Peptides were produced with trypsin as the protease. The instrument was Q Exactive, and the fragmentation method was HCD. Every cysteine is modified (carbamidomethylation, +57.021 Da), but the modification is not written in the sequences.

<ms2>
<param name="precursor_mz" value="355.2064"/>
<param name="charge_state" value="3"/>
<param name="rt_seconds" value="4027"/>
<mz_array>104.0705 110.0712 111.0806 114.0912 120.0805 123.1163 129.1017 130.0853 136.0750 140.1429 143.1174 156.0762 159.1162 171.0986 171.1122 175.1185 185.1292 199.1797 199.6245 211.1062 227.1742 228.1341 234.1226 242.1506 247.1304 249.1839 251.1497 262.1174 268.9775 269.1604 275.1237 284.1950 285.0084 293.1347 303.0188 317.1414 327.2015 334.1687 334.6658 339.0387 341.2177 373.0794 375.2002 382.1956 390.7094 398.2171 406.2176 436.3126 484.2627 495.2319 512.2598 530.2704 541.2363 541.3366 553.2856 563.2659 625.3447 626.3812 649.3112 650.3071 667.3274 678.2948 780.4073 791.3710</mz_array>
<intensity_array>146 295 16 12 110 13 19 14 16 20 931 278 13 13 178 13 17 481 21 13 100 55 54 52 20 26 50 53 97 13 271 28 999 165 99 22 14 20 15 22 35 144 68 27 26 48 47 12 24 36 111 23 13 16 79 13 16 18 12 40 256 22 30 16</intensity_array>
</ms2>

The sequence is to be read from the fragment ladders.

The precursor has m/z 355.2064 and charge 3+, which gives a neutral mass of 1062.597 Da.

The y series is read from the C-terminus and starts from water plus a proton (19.018):
y1 156.0762: +137.0584 = H
y2 293.1347: +137.0585 = H
y3 406.2176: +113.0829 = L/I
y4 553.2856: +147.0680 = F
y5 667.3274: +114.0418 = N
y6 780.4073: +113.0799 = L/I
Interval from the last y ion to the full peptide (MH+): 283.20 = a gap of unknown composition

We read the b series from the N-terminus, starting from a proton (1.007):
b2 171.1122: +170.1049 = a gap that may be A + V, or G + L/I (this step gives no order)
b3 284.1950: +113.0828 = L/I

These steps get as far as <gap 170.1049>LLNFLHH, leaving the gaps open. I and L are not distinguished.

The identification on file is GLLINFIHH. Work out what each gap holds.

The gap of 170.1049 is GL, calculated 170.106.
The whole peptide comes to 1062.597 Da, against 1062.597 measured.

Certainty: confident
Fragment annotation:
y1+ 156.0762
y2+ 293.1347
y3+ 406.2176
y4+ 553.2856
y5+ 667.3274
y5++ 334.1687
y6+ 780.4073
y6++ 390.7094
b2+ 171.1122
b3+ 284.1950
y2-H2O+ 275.1237
y5-NH3+ 650.3071
y6-NH3++ 382.1956
a2+ 143.1174
LL-CO internal 199.1797
LL internal 227.1742
IN internal 228.1341
NF-CO internal 234.1226
IH internal 251.1497
NF internal 262.1174
LIN internal 341.2177
INF internal 375.2002
FIH internal 398.2171
NFIH internal 512.2598
immonium H 110.0712
immonium F 120.0805